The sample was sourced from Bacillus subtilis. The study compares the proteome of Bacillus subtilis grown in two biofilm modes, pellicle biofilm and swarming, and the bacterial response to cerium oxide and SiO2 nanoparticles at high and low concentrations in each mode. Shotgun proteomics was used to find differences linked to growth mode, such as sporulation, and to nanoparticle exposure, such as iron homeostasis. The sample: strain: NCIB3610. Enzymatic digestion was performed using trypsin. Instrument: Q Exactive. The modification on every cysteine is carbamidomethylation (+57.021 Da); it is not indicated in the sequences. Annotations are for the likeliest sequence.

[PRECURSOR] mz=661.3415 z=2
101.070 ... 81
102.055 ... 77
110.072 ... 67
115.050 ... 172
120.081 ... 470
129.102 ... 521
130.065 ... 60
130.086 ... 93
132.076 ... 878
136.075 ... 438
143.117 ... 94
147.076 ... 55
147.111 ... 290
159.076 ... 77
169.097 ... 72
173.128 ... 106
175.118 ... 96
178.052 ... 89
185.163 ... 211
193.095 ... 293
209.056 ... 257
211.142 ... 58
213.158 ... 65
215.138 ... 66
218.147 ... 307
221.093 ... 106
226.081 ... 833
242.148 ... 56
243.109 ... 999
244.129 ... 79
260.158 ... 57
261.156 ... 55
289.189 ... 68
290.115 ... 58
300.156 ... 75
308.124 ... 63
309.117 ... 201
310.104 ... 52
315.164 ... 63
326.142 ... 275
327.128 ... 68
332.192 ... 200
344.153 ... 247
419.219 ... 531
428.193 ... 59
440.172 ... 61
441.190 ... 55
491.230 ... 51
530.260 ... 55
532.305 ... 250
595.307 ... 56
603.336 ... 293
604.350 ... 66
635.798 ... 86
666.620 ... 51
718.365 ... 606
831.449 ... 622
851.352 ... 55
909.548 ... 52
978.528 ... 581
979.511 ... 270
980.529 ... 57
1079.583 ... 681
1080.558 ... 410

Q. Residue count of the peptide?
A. Its length is 12 residues.

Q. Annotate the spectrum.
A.
147.111,y1 +K
218.147,y2 +A
332.192,y3 +N
419.219,y4 +S
532.305,y5 +I
603.336,y6 +A
718.365,y7 +D
831.449,y8 +L
978.528,y9 +F
1079.583,y10 +T
243.109,b2 +NQ
344.153,b3 +T
491.230,b4 +F
129.102,y1-H2O
130.086,y1-NH3
315.164,y3-NH3
595.307,y11-H2O^2
226.081,b2-NH3
326.142,b3-H2O
327.128,b3-NH3
261.156,FL internal
101.070,imm Q
120.081,imm F

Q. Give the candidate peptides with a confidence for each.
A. NQTFLDAISNAK (near certain)

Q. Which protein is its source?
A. 2,3-bisphosphoglycerate-independent phosphoglycerate mutase (gpmI, P39773), residues 94 to 105.

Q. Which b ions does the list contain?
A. b2, b3 and b4.

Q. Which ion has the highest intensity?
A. The ion at m/z 243.109 is b2, corresponding to the first 2 residues (NQ), charge 1+.